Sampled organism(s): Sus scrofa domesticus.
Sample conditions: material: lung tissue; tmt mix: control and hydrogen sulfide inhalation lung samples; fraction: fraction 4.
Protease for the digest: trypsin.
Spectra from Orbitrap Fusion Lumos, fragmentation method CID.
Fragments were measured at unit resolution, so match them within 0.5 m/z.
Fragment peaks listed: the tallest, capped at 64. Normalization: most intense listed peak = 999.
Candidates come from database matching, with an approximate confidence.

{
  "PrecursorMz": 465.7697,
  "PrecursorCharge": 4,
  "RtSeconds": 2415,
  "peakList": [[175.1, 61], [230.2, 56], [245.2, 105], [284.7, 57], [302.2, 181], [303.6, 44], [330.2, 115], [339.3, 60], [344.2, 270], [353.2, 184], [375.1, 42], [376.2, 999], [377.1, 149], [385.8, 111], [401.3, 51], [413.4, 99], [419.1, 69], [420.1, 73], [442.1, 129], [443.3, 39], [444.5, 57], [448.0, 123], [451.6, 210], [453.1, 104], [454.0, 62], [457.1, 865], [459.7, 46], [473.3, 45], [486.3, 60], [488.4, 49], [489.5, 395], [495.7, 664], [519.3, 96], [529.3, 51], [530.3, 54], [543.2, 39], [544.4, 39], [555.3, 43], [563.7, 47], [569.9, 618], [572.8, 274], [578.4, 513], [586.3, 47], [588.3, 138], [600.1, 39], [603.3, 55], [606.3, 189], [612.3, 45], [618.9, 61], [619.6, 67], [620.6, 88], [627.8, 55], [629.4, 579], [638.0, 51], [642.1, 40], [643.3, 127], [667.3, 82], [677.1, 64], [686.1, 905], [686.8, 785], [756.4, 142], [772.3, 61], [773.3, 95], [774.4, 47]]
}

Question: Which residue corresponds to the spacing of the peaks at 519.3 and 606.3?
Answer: Between the peaks lies a gap of 87.0, matching serine (S), for which the residue mass is 87.0.

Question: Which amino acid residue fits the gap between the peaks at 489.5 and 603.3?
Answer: The interval measures 113.8 and matches asparagine (N), residue mass 114.0.

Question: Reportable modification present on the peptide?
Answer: Yes, the following: a TMT 6/10/11-plex tag on the N-terminus and a TMT 6/10/11-plex tag on K13.

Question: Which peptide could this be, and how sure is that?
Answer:
1) (tmt)-SSDSVDRPALNLK(tmt) (prob. 99%)

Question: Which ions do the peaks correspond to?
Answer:
245.2: y2++
302.2: y3++
376.2: y1 or a2
448.0: y10+++
489.5: y2
519.3: b3
572.8: b9++
578.4: y8++
588.3: b4-H2O
603.3: y3
606.3: b4
620.6: b10-H2O++
629.4: b10++
686.1: b11++

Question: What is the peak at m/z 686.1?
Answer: What appears at m/z 686.1 is b11++, namely the first 11 residues (SSDSVDRPALN), charge 2+.

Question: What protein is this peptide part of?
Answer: Collagen alpha-3(VI) chain (COL6A3, A0A8D0XST9), residues 951 to 963; number of other genes with the same peptide: 97.

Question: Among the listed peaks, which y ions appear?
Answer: y2, y3, y8 and y10.